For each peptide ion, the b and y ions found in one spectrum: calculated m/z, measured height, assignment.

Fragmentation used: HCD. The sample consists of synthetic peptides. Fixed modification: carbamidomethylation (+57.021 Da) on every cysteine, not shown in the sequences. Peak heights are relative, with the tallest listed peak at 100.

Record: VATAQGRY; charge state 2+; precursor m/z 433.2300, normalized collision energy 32
171.113	31	b(2)
182.081	4	y(1)
262.135	2	y(4)^2
272.160	5	b(3)
297.653	2	y(5)^2
338.182	1	y(2)
348.177	1	y(6)^2
395.204	26	y(3)
523.262	47	y(4)
594.299	46	y(5)
695.347	100	y(6)
766.384	48	y(7)

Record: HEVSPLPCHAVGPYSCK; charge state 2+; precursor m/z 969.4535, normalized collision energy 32
147.113	5	y(1)
267.109	100	b(2)
307.143	17	y(2)
366.177	46	b(3)
394.175	29	y(3)
453.209	40	b(4)
564.766	7	b(10)^2
614.301	4	b(11)^2
638.284	16	y(11)^2
654.292	23	y(5)
663.346	36	b(6)
711.313	66	y(6)
743.352	11	y(13)^2
786.869	10	y(14)^2
810.381	27	y(7)
816.385	5	b(15)^2
881.419	25	y(8)
900.924	7	y(16)^2
920.429	7	b(8)
1018.477	15	y(9)
1057.488	7	b(9)
1128.526	14	b(10)
1178.508	8	y(10)
1227.594	24	b(11)
1275.561	79	y(11)
1284.615	10	b(12)
1388.645	6	y(12)
1485.698	50	y(13)
1544.731	7	b(14)
1572.730	30	y(14)
1671.798	17	y(15)

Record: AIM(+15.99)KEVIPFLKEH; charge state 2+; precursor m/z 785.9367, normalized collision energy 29
156.077	49	y(1)
185.128	15	b(2)
285.119	23	y(2)
332.164	29	b(3)
413.214	23	y(3)
460.259	8	b(4)
526.298	11	y(4)
589.301	20	b(5)
620.358	7	y(10)^2
673.367	4	y(5)
688.370	24	b(6)
693.876	27	y(11)^2
708.402	11	b(12)^2
750.418	4	y(12)^2
770.420	100	y(6)
801.454	32	b(7)
883.504	24	y(7)
898.507	1	b(8)
982.572	21	y(8)
1045.575	4	b(9)
1111.615	22	y(9)
1158.659	7	b(10)
1239.710	18	y(10)
1286.754	3	b(11)
1386.745	2	y(11)
1415.797	5	b(12)